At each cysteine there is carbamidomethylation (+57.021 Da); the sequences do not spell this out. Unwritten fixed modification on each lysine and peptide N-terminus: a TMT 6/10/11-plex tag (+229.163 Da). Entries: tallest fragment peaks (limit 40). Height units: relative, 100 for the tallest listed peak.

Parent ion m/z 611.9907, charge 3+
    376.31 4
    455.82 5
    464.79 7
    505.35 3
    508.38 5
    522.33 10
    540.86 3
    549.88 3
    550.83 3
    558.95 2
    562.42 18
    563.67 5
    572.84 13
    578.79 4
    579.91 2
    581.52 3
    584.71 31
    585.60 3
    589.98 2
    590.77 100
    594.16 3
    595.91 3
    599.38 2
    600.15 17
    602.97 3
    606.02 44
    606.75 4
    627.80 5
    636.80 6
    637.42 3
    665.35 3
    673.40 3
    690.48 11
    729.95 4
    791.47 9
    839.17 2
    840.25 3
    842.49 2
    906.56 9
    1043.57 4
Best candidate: FM(ox)LPGDHTQGEK
How sure: 99%
Elemental formula: C75[13C]8H130N18[15N]2O24S
Calculated monoisotopic mass: 1832.9497 Da
Precursor mass error: +0.3 ppm
Cleavages seen: 7 of 11
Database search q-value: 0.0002
Protein: Metalloreductase STEAP3 (Steap3, Q8CI59)
Position in protein: 473-484
Species: Mus musculus
Assigned peaks: y(1) = 376.31; y(6)++ = 464.79; y(2) = 505.35; y(7)++ or b(7)++ = 522.33; y(8)++ = 550.83; y(3) = 562.42; b(8)++ = 572.84; y(9)++ = 599.38; parent-H2O+++ = 606.02; b(9)++ = 636.80; b(3) = 637.42; b(10)++ = 665.35; y(4)-NH3 = 673.40; y(4) = 690.48; y(5) or b(5) = 791.47; b(6) = 906.56

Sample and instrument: The biological material was derived from Mus musculus. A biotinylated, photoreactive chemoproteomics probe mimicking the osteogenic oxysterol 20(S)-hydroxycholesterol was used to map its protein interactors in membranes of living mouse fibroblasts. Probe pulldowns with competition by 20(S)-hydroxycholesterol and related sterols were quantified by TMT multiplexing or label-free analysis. Conditions of this sample: strain: NIH3T3; material: cell lysate; extract: biotinylated 20(S)-hydroxycholesterol probe pulldown; method: TMT6plex labelling, real-time search. Digest: trypsin. Peptide fragmentation: CID. MS2 resolution: low (0.5 m/z tolerance).